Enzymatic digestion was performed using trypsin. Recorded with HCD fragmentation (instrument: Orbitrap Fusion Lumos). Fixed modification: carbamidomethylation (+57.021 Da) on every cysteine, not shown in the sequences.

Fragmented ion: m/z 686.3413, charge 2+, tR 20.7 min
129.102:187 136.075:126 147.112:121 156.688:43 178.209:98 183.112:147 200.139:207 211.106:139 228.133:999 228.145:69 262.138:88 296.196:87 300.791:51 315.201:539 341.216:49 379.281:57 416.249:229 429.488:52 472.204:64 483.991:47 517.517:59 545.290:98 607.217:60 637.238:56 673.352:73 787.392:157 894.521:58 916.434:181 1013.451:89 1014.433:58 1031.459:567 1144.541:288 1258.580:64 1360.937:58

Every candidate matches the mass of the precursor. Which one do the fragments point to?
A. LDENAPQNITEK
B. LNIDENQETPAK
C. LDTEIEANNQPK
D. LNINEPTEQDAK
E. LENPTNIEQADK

B, peptide LNIDENQETPAK.

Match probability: 99%
Annotation:
129.102	y1-H2O
147.112	y1
200.139	a2
211.106	b2-NH3
228.133	b2
315.201	y3
341.216	b3
416.249	y4
472.204	internal-NIDE
545.290	y5
673.352	y6
787.392	y7
916.434	y8
1013.451	y9-H2O
1014.433	y9-NH3
1031.459	y9
1144.541	y10
1258.580	y11